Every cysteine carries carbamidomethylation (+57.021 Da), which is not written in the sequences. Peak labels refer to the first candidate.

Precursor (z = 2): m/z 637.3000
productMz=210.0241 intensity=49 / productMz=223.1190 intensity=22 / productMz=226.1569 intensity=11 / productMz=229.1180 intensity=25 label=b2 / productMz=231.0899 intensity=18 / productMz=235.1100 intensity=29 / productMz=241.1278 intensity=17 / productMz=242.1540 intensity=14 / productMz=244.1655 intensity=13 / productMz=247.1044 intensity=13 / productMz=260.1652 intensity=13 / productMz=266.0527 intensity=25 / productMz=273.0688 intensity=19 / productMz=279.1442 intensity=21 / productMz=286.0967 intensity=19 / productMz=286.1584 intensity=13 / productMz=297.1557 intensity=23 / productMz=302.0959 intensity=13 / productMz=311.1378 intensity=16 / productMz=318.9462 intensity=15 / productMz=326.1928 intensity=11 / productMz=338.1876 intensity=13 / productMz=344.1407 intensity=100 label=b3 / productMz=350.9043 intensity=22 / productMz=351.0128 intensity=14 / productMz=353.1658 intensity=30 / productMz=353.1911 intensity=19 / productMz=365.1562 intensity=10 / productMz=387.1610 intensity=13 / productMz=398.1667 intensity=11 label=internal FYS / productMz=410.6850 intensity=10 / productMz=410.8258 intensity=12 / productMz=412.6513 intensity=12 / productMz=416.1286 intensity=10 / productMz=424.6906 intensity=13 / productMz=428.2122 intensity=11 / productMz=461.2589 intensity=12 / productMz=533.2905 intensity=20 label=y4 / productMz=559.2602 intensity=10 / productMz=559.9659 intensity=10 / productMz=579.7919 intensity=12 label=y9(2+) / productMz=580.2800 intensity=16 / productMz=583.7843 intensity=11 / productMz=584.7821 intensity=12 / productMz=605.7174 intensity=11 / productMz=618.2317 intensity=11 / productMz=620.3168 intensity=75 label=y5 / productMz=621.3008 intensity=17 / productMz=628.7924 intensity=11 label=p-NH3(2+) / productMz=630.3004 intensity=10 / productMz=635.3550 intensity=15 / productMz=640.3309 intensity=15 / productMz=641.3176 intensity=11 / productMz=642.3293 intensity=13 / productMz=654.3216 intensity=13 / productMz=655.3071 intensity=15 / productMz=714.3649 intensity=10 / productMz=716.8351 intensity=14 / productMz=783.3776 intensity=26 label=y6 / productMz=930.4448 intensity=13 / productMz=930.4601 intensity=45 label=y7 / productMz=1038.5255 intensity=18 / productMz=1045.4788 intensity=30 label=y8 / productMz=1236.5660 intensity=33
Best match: DIDFYSKEEK
Probability: 99%
Modified residues: none
Elemental formula: C57H84N12O21
Calculated monoisotopic mass: 1272.5874 Da
Precursor error: -1.5 ppm
Matched intensity: 29%
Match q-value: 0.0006
Organism: Saccharomyces cerevisiae
Neutral mass: 1272.585 Da
Stretches of unproven order: K7-K10

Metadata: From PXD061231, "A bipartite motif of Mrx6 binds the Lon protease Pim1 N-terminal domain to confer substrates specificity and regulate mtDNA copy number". Taxonomy: Saccharomyces cerevisiae. The sample: material: mitochondria. Peptides were generated by digestion with trypsin. Data were collected on impact II. These are deconvoluted peaks, so an ion of higher charge, the precursor included, can appear at its 1+ m/z.